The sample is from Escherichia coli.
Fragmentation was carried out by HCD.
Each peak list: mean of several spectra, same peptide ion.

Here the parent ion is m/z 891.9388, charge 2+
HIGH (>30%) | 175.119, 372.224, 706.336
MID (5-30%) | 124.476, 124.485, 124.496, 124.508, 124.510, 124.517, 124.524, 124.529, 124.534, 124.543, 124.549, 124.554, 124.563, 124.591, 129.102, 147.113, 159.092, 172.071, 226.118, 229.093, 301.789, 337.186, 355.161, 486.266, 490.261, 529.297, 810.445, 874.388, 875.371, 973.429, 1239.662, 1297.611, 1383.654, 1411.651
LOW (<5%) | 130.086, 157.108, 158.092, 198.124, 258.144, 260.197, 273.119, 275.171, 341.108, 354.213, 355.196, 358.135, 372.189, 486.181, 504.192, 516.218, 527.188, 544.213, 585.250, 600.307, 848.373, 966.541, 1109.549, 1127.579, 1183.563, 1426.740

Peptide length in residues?
15 amino acid residues.

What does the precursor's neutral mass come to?
1781.863 Da, which is the difference m/z − 1.00728 multiplied by 2.

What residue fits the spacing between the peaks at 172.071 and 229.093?
It works out to 57.022, which fits glycine (G) (residue mass 57.021).

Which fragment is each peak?
y1 = 147.113 | y2 = 275.171 | y3 = 372.224 | y4 = 486.266 | y5 = 600.307 | y7 = 810.445 | y8 = 966.541 | y10 = 1239.662 | b2 = 172.071 | b3 = 229.093 | b4 = 358.135 | b5 = 544.213 | b8 = 973.429 | b10 = 1183.563 | b11 = 1297.611 | b12 = 1411.651 | b12++ = 706.336 | y1-H2O = 129.102 | y1-NH3 = 130.086 | y2-NH3 = 258.144 | y3-H2O = 354.213 | y3-NH3 = 355.196 | y9-NH3 = 1109.549 | b4-NH3 = 341.108 | b5-NH3 = 527.188 | a5 = 516.218 | a12 = 1383.654 | immonium W = 159.092

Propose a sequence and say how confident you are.
GNGEWIC(+57.02)RPLNNPQK
Confidence in the match: confident, 99%
Also possible: nothing close

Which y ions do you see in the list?
y1, y2, y3, y4, y5, y7, y8 and y10.

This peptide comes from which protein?
Glucans biosynthesis protein D (mdoD, P40120), residues 309 to 323.